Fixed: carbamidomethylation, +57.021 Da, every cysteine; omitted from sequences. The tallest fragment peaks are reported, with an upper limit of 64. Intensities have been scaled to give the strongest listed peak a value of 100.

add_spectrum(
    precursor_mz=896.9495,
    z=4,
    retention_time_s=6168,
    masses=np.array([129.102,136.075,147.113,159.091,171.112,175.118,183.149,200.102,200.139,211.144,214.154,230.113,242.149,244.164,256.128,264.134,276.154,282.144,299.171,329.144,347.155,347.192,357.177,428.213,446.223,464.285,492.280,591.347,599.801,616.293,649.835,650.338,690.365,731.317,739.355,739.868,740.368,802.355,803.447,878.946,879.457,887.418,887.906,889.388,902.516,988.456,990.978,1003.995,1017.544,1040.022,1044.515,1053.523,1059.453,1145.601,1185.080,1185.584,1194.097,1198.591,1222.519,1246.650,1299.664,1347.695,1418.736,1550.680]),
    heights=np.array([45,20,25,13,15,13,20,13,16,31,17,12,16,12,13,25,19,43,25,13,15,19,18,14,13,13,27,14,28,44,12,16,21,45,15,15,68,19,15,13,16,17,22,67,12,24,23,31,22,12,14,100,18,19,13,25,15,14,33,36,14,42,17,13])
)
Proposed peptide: EKSQDGGELTSPALGLASHQVPPSPLVSAN[Deamidated]GPGEEK
Probability correct: 90%
Mods: deamidation on N30 | Molecular formula: C153H246N42O57 | Calculated monoisotopic mass: 3583.7642 Da | Intensity explained: 52% | Cleavages seen: 10 of 35 | Protein: Homer protein homolog 3 (HOMER3, Q9NSC5) | Protein positions: 118-153 | Organism: Homo sapiens | Precursor neutral mass: 3583.769 Da
Annotated peaks: 147.113 y1 | 276.154 y2 | 616.293 y6 | 731.317 y7 | 802.355 y8 | 889.388 y9 | 988.456 y10 | 1198.591 y12 | 599.801 y12++ | 740.368 y15++ | 1003.995 b20++ | 1053.523 b21++ | 1194.097 b24++ | 129.102 y1-H2O | 1044.515 b21-H2O++ | 1185.080 b24-H2O++ | 1185.584 b24-NH3++ | 1418.736 b29-H2O++ | 242.149 int. ALG | 256.128 int. SPA | 264.134 int. PPS-H2O | 282.144 int. PPS | 357.177 int. GGEL | 492.280 int. PPSPL | 591.347 int. PPSPLV

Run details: Organism: Homo sapiens. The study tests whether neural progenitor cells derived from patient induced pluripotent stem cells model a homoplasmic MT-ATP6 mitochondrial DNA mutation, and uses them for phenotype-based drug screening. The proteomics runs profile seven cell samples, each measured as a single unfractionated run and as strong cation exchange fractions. Digestion of the proteins employed trypsin. For these spectra the fragmentation method was HCD.